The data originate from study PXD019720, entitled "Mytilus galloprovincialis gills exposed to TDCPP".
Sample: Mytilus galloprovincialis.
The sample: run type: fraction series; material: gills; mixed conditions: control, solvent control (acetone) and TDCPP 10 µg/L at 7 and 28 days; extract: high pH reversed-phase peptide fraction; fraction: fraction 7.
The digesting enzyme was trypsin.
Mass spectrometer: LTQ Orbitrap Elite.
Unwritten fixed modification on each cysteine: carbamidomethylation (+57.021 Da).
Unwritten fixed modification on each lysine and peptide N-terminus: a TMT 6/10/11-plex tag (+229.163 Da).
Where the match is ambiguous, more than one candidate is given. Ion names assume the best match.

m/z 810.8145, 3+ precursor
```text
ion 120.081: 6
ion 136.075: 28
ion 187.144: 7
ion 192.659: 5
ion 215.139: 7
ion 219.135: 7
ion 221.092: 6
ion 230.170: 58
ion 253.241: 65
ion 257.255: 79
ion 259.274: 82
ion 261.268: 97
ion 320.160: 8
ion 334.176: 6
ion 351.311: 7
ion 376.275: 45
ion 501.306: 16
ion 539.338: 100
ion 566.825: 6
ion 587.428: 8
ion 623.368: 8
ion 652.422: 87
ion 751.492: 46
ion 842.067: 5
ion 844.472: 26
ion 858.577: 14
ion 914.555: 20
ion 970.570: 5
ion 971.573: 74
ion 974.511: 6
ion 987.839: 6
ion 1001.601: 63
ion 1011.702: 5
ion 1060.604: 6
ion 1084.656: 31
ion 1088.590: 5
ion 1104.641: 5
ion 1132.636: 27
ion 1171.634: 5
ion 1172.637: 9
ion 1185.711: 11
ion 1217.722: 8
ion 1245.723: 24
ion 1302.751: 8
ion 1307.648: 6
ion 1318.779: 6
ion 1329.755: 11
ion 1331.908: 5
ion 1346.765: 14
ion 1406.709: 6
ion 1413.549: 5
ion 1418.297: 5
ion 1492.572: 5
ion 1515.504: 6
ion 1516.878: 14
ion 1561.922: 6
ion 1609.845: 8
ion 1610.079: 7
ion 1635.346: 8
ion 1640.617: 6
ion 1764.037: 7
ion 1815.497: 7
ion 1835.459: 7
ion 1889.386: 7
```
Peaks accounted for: {"immonium Y": 136.075, "internal LT-CO": 187.144, "internal LT": 215.139, "internal GY": 221.092, "intact tag": 230.170, "internal GYV": 320.160, "internal IGY": 334.176, "y1": 376.275, "b5²⁺": 501.306, "y2": 539.338, "b6²⁺": 566.825, "b1": 587.428, "b7²⁺": 623.368, "y3": 652.422, "y4": 751.492, "y5": 914.555, "y6": 971.573, "b5": 1001.601, "y7": 1084.656, "a6": 1104.641, "b6": 1132.636, "y8": 1185.711, "b7": 1245.723, "a8": 1318.779, "b8-NH3": 1329.755, "b8": 1346.765, "b10": 1516.878}
First choice: KEGLDMLTIGYVIYK 99%
Modifications: only the fixed ones
Mass error: +0.2 ppm
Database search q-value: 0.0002
Protein: Calpain, invertebrate (MGAL_10B085742, A0A8B6BV54)
Protein's organism: Mytilus galloprovincialis